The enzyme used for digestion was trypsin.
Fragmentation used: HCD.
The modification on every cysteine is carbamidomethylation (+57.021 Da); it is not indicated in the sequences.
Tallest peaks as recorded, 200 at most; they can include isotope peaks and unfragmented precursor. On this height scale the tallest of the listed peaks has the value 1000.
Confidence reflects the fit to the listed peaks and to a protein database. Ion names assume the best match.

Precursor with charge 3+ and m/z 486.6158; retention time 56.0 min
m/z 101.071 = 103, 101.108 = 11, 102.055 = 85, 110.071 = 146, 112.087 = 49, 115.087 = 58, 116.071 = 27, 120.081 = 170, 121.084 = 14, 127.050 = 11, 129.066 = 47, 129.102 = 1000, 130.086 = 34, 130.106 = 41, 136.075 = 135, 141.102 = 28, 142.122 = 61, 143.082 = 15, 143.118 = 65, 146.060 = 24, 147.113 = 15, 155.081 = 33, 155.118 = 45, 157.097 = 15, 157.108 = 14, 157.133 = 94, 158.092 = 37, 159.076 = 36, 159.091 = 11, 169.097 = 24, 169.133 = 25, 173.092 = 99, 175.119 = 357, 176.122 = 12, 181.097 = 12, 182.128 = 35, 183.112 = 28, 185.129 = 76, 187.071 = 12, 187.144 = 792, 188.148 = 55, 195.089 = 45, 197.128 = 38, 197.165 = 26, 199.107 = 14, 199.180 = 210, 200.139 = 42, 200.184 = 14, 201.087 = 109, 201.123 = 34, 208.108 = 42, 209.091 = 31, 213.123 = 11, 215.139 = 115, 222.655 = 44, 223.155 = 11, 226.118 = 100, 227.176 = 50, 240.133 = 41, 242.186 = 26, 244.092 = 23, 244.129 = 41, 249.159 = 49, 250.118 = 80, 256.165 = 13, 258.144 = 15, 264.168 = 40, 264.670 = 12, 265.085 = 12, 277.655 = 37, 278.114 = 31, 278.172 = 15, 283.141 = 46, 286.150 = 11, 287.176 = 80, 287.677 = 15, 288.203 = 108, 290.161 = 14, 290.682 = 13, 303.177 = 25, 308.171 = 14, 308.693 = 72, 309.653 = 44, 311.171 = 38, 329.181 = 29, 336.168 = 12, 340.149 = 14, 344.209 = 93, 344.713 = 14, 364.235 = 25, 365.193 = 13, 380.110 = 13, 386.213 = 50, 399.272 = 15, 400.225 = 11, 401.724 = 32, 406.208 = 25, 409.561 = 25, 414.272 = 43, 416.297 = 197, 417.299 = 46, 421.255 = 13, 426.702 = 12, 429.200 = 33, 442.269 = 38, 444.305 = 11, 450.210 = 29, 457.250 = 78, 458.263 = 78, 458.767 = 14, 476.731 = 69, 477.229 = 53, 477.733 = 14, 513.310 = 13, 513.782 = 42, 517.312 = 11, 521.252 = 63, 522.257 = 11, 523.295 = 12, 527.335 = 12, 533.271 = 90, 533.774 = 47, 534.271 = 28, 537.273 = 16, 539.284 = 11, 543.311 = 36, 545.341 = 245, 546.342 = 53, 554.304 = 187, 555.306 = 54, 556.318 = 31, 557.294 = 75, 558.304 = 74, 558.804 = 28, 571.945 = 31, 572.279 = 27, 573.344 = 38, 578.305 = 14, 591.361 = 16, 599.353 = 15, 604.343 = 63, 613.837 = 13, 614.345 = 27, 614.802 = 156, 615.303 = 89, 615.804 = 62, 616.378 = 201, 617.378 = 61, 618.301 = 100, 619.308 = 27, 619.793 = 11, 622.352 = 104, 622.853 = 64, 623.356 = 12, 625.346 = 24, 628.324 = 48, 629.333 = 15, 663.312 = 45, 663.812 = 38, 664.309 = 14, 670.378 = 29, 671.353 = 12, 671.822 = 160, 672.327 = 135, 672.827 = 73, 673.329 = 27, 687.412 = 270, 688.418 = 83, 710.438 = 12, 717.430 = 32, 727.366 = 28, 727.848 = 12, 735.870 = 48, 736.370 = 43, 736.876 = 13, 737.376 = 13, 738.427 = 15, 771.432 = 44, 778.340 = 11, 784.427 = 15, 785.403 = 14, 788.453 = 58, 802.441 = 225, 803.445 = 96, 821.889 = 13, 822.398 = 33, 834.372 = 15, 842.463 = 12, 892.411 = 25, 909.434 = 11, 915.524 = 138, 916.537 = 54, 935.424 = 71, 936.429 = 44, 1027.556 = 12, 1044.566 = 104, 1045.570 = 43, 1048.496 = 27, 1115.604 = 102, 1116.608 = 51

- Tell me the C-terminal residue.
  R, that is, arginine.

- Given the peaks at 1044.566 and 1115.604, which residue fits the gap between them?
  Spacing 71.038 -> alanine (A), residue mass 71.037.

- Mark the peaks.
  y1+ +R at 175.119 | y2+ +L at 288.203 | y3+ +K at 416.297 | y4+ +E at 545.341 | y5+ +A at 616.378 | y5++ at 308.693 | y6+ +A at 687.412 | y6++ at 344.209 | y7+ +D at 802.441 | y7++ at 401.724 | y8+ +L at 915.524 | y8++ at 458.263 | y9+ +E at 1044.566 | y10+ +A at 1115.604 | y11++ +K at 622.352 | b2+ +TI at 215.139 | b4+ +KA at 414.272 | b5+ +E at 543.311 | b7+ +LD at 771.432 | b7++ at 386.213 | b8+ +A at 842.463 | b9++ +A at 457.250 | y1-H2O+ at 157.108 | y1-NH3+ at 158.092 | y3-NH3+ at 399.272 | y3-NH3++ at 200.139 | y4-H2O+ at 527.335 | y4-H2O++ at 264.168 | y5-NH3+ at 599.353 | y7-H2O+ at 784.427 | y9-H2O++ at 513.782 | y11-NH3++ at 613.837 | b2-H2O+ at 197.128 | a2+ at 187.144 | AA-CO internal at 115.087 | AA internal at 143.082 | DA-CO internal at 159.076 | AE-CO internal at 173.092 | DA internal at 187.071 | AE internal at 201.087 | EK-H2O internal at 240.133 | IK internal at 242.186 | EK internal at 258.144 | KAE-H2O internal at 311.171 | KAE internal at 329.181 | AELD internal at 429.200 | IKAE internal at 442.269 | immonium K at 101.108 | immonium E at 102.055 | immonium R-NH3 at 112.087 | y1+ M+1 at 176.122 | a2+ M+1 at 188.148 | y4-H2O++ M+1 at 264.670 | y6++ M+1 at 344.713 | y3+ M+1 at 417.299 | y8++ M+1 at 458.767 | y4+ M+1 at 546.342 | y5+ M+1 at 617.378 | y11++ M+1 at 622.853 | y11++ M+2 at 623.356 | y6+ M+1 at 688.418 | y7+ M+1 at 803.445 | y9+ M+1 at 1045.570 | y10+ M+1 at 1116.608

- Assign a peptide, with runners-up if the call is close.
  {"TIKAELDAAEKLR": "99%"}

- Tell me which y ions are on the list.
  y1, y2, y3, y4, y5, y6, y7, y8, y9, y10 and y11.

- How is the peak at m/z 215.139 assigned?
  Ion b2+ is the peak at m/z 215.139: the first 2 residues (TI), charge 1+.

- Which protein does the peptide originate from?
  Aspartyl/asparaginyl beta-hydroxylase (ASPH, Q12797), residues 340 to 352.

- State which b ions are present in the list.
  b2, b4, b5, b7, b8 and b9.